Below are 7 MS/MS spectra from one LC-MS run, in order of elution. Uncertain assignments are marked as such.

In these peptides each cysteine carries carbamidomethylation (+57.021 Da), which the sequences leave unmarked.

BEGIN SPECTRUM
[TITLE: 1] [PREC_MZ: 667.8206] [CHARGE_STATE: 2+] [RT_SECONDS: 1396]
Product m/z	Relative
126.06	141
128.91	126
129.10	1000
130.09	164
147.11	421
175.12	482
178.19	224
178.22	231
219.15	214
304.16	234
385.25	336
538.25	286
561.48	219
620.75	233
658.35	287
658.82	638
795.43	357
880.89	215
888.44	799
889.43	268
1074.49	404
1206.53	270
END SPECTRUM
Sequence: KGTCPSTLGEER
Estimated probability: 90%
Alternative assignments: none in contention
Matched intensity: 32%
Peak identities: y1 at 175.12, y2 at 304.16, precursor-H2O^2+ at 658.82, y8 at 888.44, y11 at 1206.53

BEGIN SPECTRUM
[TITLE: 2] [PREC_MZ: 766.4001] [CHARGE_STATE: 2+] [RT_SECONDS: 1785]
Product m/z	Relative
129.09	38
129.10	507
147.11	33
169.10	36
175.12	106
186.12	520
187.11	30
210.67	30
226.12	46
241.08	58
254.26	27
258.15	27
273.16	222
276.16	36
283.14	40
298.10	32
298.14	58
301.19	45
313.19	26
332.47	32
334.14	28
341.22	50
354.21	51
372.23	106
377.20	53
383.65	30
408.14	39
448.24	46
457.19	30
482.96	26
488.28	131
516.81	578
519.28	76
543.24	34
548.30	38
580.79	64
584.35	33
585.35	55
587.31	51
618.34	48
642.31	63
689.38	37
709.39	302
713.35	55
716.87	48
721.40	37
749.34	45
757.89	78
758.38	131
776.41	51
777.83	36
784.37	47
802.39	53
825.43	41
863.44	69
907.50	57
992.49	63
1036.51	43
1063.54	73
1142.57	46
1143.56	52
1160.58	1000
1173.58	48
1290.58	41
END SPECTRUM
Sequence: KKDNEEVVLSENK
Estimated probability: 70%
Alternative assignments: none in contention
Peak identities: y1-H2O at 129.10, y1 at 147.11, b3-H2O at 354.21, b3 at 372.23, b9-H2O^2+ at 519.28, y10^2+ at 580.79, y6 at 689.38, precursor-NH3^2+ at 757.89, y10-H2O at 1142.57, y10-NH3 at 1143.56, y10 at 1160.58

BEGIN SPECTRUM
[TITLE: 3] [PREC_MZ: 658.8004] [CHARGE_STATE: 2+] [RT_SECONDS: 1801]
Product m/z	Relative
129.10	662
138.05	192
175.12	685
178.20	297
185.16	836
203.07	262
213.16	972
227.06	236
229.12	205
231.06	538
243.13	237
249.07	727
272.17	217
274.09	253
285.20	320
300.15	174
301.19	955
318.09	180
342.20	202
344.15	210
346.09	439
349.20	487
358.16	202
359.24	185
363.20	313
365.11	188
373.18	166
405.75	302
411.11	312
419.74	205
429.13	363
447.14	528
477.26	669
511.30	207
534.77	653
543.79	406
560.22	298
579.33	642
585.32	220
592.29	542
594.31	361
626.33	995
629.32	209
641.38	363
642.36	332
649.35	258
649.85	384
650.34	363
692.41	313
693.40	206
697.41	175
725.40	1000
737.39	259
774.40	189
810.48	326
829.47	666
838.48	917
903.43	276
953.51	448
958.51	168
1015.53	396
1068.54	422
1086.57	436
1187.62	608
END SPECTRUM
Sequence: none found
Part of the spectrum fits: KTAGEHLGVTFR [z=2] - y1 at 175.12, b3 at 301.19, y5 at 579.33, y6 at 692.41, b7 at 737.39, y8 at 958.51, y9 at 1015.53, y10 at 1086.57, y11 at 1187.62

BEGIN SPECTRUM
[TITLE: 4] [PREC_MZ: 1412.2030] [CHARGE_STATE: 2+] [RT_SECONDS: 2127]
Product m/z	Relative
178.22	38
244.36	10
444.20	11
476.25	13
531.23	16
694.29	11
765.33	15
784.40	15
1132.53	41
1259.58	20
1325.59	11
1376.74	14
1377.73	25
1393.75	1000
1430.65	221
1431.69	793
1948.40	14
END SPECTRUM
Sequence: unassigned

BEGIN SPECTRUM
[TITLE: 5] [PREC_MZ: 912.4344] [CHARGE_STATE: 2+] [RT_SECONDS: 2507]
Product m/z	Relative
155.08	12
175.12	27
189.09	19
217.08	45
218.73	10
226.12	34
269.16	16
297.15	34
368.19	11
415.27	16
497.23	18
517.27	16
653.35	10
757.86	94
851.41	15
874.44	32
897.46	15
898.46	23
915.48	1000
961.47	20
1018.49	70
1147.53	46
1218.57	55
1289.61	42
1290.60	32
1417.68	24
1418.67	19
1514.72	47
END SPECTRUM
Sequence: unassigned

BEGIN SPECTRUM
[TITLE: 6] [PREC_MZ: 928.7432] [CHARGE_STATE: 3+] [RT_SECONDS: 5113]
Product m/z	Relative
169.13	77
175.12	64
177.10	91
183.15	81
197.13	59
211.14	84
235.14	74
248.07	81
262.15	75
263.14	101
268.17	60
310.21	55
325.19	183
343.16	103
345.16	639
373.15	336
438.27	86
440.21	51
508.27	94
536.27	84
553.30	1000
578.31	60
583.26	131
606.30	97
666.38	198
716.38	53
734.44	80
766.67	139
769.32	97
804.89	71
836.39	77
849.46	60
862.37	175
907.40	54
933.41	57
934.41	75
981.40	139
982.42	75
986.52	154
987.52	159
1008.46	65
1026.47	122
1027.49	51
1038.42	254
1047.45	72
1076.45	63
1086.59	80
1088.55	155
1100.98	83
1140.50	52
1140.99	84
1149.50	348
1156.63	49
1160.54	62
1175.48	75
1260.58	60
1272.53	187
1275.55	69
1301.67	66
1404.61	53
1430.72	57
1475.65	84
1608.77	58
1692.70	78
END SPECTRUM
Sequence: no reliable match

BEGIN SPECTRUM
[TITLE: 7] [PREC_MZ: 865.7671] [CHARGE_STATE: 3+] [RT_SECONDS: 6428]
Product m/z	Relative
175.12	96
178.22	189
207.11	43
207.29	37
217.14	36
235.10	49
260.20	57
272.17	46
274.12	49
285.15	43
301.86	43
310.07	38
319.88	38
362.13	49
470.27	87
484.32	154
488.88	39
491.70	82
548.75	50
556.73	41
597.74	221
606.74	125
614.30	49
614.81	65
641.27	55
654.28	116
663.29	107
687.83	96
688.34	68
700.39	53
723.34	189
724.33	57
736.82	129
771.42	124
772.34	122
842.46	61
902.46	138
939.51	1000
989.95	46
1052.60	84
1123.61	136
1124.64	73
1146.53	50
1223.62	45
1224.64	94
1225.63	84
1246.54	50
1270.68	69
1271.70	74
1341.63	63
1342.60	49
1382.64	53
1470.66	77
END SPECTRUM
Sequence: unassigned

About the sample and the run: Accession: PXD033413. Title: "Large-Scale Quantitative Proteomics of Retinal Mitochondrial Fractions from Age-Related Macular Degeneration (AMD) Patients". Organism: Homo sapiens. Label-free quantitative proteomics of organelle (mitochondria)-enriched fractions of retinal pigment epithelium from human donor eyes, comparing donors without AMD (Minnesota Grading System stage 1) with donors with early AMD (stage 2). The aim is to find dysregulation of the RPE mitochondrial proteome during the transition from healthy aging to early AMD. Sample details: material: retinal pigment epithelium, organelle-enriched fraction; clinical group: no AMD (Minnesota Grading System stage 1). Proteins were digested with trypsin. Instrument for these spectra: Orbitrap Fusion Lumos.